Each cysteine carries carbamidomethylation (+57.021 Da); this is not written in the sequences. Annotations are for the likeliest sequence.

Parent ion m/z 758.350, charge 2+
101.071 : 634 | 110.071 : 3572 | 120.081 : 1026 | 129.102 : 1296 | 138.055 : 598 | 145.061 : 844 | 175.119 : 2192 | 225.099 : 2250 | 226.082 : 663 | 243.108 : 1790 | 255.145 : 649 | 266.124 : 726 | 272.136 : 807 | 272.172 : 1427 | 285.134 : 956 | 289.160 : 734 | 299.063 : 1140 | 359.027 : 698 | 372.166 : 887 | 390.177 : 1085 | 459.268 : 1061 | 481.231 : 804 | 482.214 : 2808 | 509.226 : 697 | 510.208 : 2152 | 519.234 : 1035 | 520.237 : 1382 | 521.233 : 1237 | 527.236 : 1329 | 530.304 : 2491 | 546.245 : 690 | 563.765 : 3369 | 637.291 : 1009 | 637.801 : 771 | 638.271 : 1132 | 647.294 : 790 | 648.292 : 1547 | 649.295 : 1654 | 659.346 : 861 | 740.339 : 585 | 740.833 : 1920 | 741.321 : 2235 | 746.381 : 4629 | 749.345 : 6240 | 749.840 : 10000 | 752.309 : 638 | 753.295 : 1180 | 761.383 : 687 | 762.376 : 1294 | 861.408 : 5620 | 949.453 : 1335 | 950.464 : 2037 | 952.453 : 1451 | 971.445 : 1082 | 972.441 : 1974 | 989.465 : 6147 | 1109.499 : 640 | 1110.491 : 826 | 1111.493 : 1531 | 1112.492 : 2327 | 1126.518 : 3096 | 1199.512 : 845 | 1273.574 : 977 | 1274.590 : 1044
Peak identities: y1 = 175.119, y2 = 289.160, y4 = 459.268, y5 = 530.304, y6 = 659.346, y7 = 746.381, y8 = 861.408, y9 = 989.465, y10 = 1126.518, y10++ = 563.765, y11++ = 637.291, b2 = 243.108, b3 = 390.177, b4 = 527.236, y2-NH3 = 272.136, y9-H2O = 971.445, y9-NH3 = 972.441, y10-NH3 = 1109.499, b2-H2O = 225.099, b2-NH3 = 226.082, b3-H2O = 372.166, b4-H2O = 509.226, b4-NH3 = 510.208, b5-NH3 = 638.271, b6-H2O = 752.309, b6-NH3 = 753.295, a1 = 101.071, prec-H2O++ = 749.345, prec-NH3++ = 749.840, HQ internal = 266.124, FH internal = 285.134, immonium H = 110.071, immonium F = 120.081
Peptide candidates:
- QNFHQDSEAGINR | 0.99
Elemental formula: C62H94N22O23 | Theoretical neutral mass: 1514.6862 Da | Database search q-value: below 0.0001 | Protein match: Ferritin (DPMN_005114, A0A9D4RTK9) | Precursor neutral mass: 1514.685 Da | Stretches of unproven order: Q1-N2, G10-I11

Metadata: Biological source: Dreissena rostriformis bugensis. Quagga mussels (Dreissena bugensis) were exposed for nine days to microplastic particles of polyamide, polyethylene terephthalate, polystyrene or polylactic acid, or to ground mussel shell as a natural particle control. Behaviour, antioxidant enzyme activity and the digestive gland proteome were compared between exposure groups. Recorded for this sample: material: digestive gland. Enzyme: trypsin. Spectra were acquired on Q Exactive HF-X.